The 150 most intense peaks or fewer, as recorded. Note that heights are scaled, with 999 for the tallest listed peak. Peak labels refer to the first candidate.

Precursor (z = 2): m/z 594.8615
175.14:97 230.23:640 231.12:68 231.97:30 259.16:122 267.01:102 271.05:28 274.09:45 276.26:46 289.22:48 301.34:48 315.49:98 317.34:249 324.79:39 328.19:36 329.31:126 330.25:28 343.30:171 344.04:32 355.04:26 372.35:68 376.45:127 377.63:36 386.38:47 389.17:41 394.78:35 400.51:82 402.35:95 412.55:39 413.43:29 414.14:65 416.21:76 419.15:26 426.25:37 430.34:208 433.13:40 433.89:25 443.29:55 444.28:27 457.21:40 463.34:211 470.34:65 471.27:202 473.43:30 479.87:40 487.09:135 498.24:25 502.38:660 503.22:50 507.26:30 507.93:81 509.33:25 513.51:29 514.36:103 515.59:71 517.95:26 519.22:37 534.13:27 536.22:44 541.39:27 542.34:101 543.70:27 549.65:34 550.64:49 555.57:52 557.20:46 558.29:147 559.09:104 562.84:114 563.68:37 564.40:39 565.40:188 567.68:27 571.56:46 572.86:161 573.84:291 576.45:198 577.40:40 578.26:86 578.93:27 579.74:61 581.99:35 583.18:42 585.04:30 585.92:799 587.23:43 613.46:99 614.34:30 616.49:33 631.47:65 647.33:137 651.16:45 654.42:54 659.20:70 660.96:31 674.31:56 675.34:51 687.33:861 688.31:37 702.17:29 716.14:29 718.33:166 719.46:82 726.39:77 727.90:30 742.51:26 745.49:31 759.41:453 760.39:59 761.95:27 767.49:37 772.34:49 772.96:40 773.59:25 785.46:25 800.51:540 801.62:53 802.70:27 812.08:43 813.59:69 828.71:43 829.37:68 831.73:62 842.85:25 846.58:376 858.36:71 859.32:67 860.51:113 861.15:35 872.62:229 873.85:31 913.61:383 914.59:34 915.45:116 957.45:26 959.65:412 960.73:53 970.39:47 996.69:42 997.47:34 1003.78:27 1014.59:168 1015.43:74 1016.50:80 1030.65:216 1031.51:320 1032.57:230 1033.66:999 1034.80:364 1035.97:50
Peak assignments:
  175.14 y1 +R
  276.26 y2 +T
  502.38 y4 +II
  631.47 y5 +E
  759.41 y7 +GA
  872.62 y8 +I
  317.34 b1 +(tmt)-S
  430.34 b2 +I
  558.29 b4 +GA
  687.33 b5 +E
  800.51 b6 +I
  913.61 b7 +I
  1014.59 b8 +T
  259.16 y2-NH3
  613.46 y5-H2O
  289.22 a1
  402.35 a2
  585.92 p-H2O++
  503.22 y4 13C
  688.31 b5 13C
  760.39 y7 13C
  801.62 b6 13C
  914.59 b7 13C
  1015.43 b8 13C
Proposed sequence: (tmt)-SIGAEIITR (0.99)
PTMs: a TMT 6/10/11-plex tag on the N-terminus
Monoisotopic mass: 1187.7077 Da
Mass error: +0.6 ppm
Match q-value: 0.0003
Source protein: DNA-directed RNA polymerase III subunit RPC3 (PAPYR_3445, A0ABQ8URR7)
Protein's organism: Paratrimastix pyriformis
Precursor neutral mass: 1187.708 Da

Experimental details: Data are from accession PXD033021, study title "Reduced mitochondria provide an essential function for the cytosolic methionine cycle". Sample origin: Paratrimastix pyriformis. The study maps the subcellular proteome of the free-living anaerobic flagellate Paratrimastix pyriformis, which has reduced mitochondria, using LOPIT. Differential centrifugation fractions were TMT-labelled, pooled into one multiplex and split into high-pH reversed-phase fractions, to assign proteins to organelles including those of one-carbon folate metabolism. Differential centrifugation fractions (9 pellets plus cytosol); SP3 trypsin digestion; TMT10plex labelling; pooled and high-pH reversed-phase fractionated into 8 fractions; nanoLC on 50 cm EASY-Spray column, Orbitrap Fusion SPS-MS3. Experimental condition: material: cells; tmt channels: differential centrifugation subcellular fractions (LOPIT). Proteolysis was carried out with trypsin. The fragmentation method was CID, and the measurements were made on Orbitrap Fusion. Expect fragment mass errors of up to 0.5 m/z.